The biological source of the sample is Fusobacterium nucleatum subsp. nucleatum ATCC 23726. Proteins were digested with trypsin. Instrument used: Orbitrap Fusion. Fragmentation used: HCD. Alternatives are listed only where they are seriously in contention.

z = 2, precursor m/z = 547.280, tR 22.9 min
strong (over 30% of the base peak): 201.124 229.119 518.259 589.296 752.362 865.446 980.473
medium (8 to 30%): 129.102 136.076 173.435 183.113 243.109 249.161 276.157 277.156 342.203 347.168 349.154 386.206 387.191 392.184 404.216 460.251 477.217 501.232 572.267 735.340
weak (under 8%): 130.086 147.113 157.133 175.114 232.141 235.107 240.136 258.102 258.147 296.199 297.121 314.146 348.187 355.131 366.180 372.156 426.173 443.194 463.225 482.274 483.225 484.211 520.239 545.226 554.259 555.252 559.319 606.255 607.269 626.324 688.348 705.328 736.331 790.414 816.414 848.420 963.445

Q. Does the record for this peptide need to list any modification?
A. Nope.

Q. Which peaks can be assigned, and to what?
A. y1-H2O (129.102); y1-NH3 (130.086); imm. Y (136.076); y1 (147.113); a2 (201.124); b2 (229.119); int YA (235.107); int NQ (243.109); int IY-CO (249.161); y2-H2O (258.147); y2 (276.157); int IY (277.156); int ANQ (314.146); b3 (342.203); int YAN (349.154); int NQE (372.156); y3-H2O (386.206); y3-NH3 (387.191); int DIY (392.184); y3 (404.216); y4-NH3 (501.232); y4 (518.259); y5-NH3 (572.267); y5 (589.296); y6-NH3 (735.340); y6 (752.362); y7-NH3 (848.420); y7 (865.446); y8-NH3 (963.445); y8 (980.473)

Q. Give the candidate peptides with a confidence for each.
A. IDIYANQEK [99%]